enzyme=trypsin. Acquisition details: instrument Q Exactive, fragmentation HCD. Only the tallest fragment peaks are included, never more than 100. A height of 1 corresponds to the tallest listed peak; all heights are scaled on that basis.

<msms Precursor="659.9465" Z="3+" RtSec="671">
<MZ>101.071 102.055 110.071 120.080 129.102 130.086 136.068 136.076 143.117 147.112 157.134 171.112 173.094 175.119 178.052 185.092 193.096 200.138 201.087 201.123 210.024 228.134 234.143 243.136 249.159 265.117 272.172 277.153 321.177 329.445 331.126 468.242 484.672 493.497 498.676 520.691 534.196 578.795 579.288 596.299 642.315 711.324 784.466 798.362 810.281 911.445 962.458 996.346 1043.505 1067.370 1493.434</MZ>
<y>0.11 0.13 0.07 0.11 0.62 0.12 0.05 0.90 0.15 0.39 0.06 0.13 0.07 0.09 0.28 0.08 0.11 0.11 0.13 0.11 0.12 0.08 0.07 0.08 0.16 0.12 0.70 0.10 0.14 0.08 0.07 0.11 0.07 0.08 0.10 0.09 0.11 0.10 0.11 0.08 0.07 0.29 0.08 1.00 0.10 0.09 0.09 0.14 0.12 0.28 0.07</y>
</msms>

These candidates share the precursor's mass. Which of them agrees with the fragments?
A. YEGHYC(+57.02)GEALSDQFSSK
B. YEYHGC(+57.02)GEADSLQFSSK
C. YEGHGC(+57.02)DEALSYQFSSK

A, namely YEGHYC(+57.02)GEALSDQFSSK.

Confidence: near certain, 99%
Fragment annotation:
  101.071 immonium Q
  102.055 immonium E
  110.071 immonium H
  120.080 immonium F
  129.102 y1-H2O
  130.086 y1-NH3
  136.076 immonium Y
  147.112 y1
  201.087 internal EA
  201.123 internal LS
  234.143 y2
  265.117 a2
  321.177 y3
  468.242 y4
  498.676 b8++
  534.196 b9++
  596.299 y5
  711.324 y6
  798.362 y7
  810.281 b6
  911.445 y8
  996.346 b8
  1067.370 b9